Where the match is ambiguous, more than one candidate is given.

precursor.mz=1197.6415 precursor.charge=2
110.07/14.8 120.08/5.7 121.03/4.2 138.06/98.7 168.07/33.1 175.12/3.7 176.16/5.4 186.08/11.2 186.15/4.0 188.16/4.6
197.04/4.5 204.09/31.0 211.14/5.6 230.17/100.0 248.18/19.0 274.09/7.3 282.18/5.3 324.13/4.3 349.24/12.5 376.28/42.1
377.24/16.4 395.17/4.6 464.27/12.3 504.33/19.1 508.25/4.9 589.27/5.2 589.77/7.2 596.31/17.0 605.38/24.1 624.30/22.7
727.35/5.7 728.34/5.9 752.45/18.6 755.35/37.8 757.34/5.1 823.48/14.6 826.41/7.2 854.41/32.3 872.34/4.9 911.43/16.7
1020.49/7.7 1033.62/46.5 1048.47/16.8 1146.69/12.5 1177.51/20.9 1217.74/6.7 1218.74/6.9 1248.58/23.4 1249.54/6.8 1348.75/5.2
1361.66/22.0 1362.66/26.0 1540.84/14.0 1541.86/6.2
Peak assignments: 376.28 [y1] | 504.33 [y2] | 605.38 [y3] | 752.45 [y4] | 823.48 [y5] | 1033.62 [y7] | 1146.69 [y8] | 1217.74 [y9] | 377.24 [b1] | 464.27 [b2] | 624.30 [b3] | 755.35 [b4] | 854.41 [b5] | 911.43 [b6] | 1048.47 [b7] | 1177.51 [b8] | 589.27 [b8 2+] | 1248.58 [b9] | 1361.66 [b10] | 349.24 [a1] | 596.31 [a3] | 727.35 [a4] | 826.41 [a5] | 1020.49 [a7] | 211.14 [LP internal] | 282.18 [ALP internal] | 324.13 [GHE internal] | 395.17 [GHEA internal] | 110.07 [imm H] | 120.08 [imm F] | 230.17 [intact tag] | 589.77 [b8 2+ isotope] | 1218.74 [y9 isotope] | 1362.66 [b10 isotope]
Candidate peptides:
- (+229.16)-FSC(+57.02)MVGHEALPLAFTQK(+229.16) 99%
Modified residues: a TMT 6/10/11-plex tag on the N-terminus, carbamidomethylation on C3 and a TMT 6/10/11-plex tag on K17
Precursor mass error: +1.8 ppm
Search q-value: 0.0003
Order taken from the database: P11-L12

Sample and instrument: The origin of the sample is Felis catus. Sample details: material: serum. The protease used was trypsin. Source instrument: Q Exactive.